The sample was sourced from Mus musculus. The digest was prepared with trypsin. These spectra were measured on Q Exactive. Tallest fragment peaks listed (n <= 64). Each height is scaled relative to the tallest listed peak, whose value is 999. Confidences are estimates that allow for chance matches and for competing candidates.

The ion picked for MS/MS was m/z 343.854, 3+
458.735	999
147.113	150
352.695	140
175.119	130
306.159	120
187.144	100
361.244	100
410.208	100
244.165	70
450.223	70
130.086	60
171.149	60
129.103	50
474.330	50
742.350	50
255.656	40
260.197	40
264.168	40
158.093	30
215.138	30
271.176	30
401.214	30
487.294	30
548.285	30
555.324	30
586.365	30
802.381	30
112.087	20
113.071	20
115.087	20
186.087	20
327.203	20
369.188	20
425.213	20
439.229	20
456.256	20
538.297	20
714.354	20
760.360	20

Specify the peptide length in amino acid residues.
Residues: 8.

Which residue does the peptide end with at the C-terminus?
Arginine (R)

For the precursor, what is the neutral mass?
By the relation M = (m/z − 1.00728) × 3, M is 1028.540 Da.

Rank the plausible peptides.
IPDRFPER (0.99)

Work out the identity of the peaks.
112.087 immonium R-17
158.093 y1-17
175.119 y1
306.159 y7^3+
352.695 y5^2+
369.188 internal PDR
401.214 y3
410.208 y6^2+
450.223 y7-17^2+
458.735 y7^2+
548.285 y4
742.350 internal PDRFPE
802.381 y6-17